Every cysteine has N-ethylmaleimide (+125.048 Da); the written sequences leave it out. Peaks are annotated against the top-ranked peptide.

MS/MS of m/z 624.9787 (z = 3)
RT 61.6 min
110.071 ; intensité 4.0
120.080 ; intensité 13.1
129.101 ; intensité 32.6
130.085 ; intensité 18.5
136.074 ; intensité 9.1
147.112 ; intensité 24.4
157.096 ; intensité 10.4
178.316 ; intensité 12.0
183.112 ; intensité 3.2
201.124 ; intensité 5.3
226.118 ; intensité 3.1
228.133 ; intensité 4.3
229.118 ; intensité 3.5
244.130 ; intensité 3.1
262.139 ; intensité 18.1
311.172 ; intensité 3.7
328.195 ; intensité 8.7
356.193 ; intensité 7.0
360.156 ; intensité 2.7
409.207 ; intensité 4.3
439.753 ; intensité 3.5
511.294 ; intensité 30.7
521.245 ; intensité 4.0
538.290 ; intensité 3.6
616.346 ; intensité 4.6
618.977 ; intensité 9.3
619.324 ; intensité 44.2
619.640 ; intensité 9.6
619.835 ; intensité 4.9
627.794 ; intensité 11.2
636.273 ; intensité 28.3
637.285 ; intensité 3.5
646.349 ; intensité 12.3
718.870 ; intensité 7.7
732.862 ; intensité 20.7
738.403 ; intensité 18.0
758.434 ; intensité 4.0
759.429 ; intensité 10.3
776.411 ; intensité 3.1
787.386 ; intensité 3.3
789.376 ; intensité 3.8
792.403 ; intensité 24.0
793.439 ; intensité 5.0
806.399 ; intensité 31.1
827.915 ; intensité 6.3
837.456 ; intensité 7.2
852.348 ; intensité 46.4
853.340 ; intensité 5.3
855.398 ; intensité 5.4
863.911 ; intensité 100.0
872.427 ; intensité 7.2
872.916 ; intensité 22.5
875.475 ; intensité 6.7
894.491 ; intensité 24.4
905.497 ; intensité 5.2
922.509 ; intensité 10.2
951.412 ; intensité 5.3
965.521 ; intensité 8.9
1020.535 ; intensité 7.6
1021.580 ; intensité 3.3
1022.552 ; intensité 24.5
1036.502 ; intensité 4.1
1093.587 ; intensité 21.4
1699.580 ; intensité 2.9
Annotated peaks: 120.080 = immonium F, 129.101 = y1-H2O, 130.085 = y1-NH3, 136.074 = immonium Y, 147.112 = y1, 244.130 = y2-H2O, 262.139 = y2, 360.156 = b6-H2O 2+, 409.207 = y3, 511.294 = y8 2+, 521.245 = b4, 618.977 = parent-H2O 3+, 619.324 = y10 2+, 627.794 = b10 2+, 636.273 = b5, 732.862 = b12 2+, 806.399 = b13 2+, 852.348 = b7, 855.398 = b14-NH3 2+, 863.911 = b14 2+, 922.509 = y7, 951.412 = b8, 1021.580 = y8
Sequences that fit:
1. RSNYDTDVFRPLFDK - very high
Chemical formula: C84H125N23O26
Calculated monoisotopic mass: 1871.9166 Da
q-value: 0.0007
Measured neutral mass: 1871.914 Da
Residues the ladder does not order: R1-Y4, T6-D7, F9-R10, P11-L12
Probably mixed in: GVAGAGVLSLYDK (2+), giving 157.096 = b2, 228.133 = b3, 356.193 = b5, 738.403 = y6, 894.491 = y8, 965.521 = y9, 1022.552 = y10, 1093.587 = y11

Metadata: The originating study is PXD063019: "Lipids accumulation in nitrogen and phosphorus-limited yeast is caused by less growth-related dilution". The study covers Yarrowia lipolytica and Rhodotorula toruloides. Sample details: strain: IFO0880; material: cells; method: label-free data-dependent acquisition, Orbitrap Fusion Lumos. Protease: trypsin. Fragmentation used: HCD.